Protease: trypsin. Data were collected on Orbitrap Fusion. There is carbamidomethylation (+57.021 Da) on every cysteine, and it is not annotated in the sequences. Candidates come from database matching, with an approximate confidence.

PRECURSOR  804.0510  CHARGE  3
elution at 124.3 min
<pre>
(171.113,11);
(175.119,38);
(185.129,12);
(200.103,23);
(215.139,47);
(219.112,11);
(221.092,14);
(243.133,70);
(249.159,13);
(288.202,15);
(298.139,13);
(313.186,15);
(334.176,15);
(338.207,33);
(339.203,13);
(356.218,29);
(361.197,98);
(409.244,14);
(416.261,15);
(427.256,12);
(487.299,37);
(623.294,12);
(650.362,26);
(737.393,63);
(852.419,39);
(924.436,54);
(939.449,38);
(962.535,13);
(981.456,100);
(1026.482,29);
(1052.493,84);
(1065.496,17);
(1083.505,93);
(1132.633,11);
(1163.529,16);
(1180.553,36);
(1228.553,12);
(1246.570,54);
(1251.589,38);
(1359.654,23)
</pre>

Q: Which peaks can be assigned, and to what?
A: {"175.119": "y1 +R", "288.202": "y2 +L", "416.261": "y3 +Q", "487.299": "y4 +A", "650.362": "y5 +Y", "737.393": "y6 +S", "852.419": "y7 +D", "939.449": "y8 +S", "1026.482": "y9 +S", "1083.505": "y10 +G", "1246.570": "y11 +Y", "1359.654": "y12 +L", "171.113": "b2 +GL", "334.176": "b3 +Y", "1065.496": "y10-H2O", "1228.553": "y11-H2O", "200.103": "int(AQ)", "221.092": "int(YG)", "313.186": "int(AQL)"}

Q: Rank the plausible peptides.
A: GLYSDTVDSILYGSSDSYAQLR
Reliability: very high, 99%
Probably co-isolated: ELLAQAGPGFFDWR (2+), giving b2 243.133, b3 356.218, y2 361.197, b4 427.256, y4 623.294, y7 924.436, y8 981.456, y9 1052.493, y10 1180.553, y11 1251.589